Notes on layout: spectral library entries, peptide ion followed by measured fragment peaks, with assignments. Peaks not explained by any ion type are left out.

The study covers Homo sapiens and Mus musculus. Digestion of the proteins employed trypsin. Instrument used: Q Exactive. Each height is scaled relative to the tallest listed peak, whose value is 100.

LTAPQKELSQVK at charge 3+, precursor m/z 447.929
1. [101.071, 12.3] immonium Q
2. [102.055, 5.9] immonium E
3. [129.102, 37.7] y1-H2O
4. [130.086, 7.3] y1-NH3
5. [145.097, 12.8] internal TA-CO
6. [147.113, 16.3] y1
7. [173.092, 8.9] internal TA
8. [187.144, 28.9] a2
9. [197.128, 21.3] b2-H2O
10. [198.123, 4.7] internal PQ-CO
11. [215.139, 17.1] b2
12. [216.097, 5.8] internal SQ
13. [226.118, 21.9] internal PQ
14. [246.181, 6.3] y2
15. [268.164, 7.1] b3-H2O
16. [354.213, 6.3] internal PQK
17. [461.271, 10.3] y4
18. [511.287, 9.7] b5
19. [519.802, 4.6] y9-H2O++
20. [520.295, 5.4] y9-NH3++
21. [528.806, 100.0] y9++
22. [564.326, 32.3] y10++
23. [574.356, 10.0] y5
24. [614.847, 17.6] y11++
25. [703.399, 15.0] y6
26. [831.492, 20.0] y7
27. [959.556, 6.5] y8
28. [1056.606, 6.2] y9
Confidence in the match: very strong

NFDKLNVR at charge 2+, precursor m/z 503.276
1. [72.081, 40.5] immonium V
2. [84.081, 68.5] immonium K-NH3
3. [86.097, 100.0] immonium L/I
4. [87.056, 13.6] a1
5. [88.040, 8.6] immonium D
6. [112.087, 11.7] immonium R-NH3
7. [120.081, 52.8] immonium F
8. [175.119, 46.0] y1
9. [234.123, 52.4] a2
10. [262.118, 12.6] b2
11. [274.187, 7.7] y2
12. [315.207, 11.9] y5++
13. [372.720, 16.1] y6++
14. [388.230, 24.3] y3
15. [446.256, 29.0] y7++
16. [494.763, 37.5] precursor-NH3++
17. [501.311, 38.8] y4
18. [629.409, 21.9] y5
19. [744.436, 51.7] y6
Confidence in the match: very strong